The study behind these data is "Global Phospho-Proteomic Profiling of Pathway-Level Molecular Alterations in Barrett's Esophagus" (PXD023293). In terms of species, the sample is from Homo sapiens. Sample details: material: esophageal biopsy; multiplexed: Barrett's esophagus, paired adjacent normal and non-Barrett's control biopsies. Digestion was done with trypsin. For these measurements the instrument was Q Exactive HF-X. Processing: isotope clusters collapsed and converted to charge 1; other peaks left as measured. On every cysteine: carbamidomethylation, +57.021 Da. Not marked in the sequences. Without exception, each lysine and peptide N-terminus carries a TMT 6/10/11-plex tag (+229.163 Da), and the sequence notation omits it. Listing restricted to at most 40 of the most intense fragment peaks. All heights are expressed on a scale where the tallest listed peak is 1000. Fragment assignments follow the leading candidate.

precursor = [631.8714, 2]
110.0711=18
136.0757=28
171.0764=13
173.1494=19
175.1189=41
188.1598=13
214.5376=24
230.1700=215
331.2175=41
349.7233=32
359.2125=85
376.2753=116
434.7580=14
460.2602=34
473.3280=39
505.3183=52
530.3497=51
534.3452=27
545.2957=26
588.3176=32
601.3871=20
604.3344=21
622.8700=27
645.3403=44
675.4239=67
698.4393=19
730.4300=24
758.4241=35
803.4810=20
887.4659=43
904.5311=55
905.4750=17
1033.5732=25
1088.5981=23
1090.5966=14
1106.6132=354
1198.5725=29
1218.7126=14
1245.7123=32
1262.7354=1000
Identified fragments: 376.2753 -> y(1), 505.3183 -> y(2), 675.4239 -> y(4), 803.4810 -> y(5), 904.5311 -> y(6), 359.2125 -> b(1), 460.2602 -> b(2), 588.3176 -> b(3), 645.3403 -> b(4), 758.4241 -> b(5), 887.4659 -> b(6), 331.2175 -> a(1), 730.4300 -> a(5), 622.8700 -> precursor-H2O^2+, 1262.7354 -> precursor, 230.1700 -> tag ion
Sequence: ETQGIEK (0.99)
Modified residues: only the fixed ones | Calculated mass: 1261.7284 Da | Share of listed intensity explained: 67% | Organism: Homo sapiens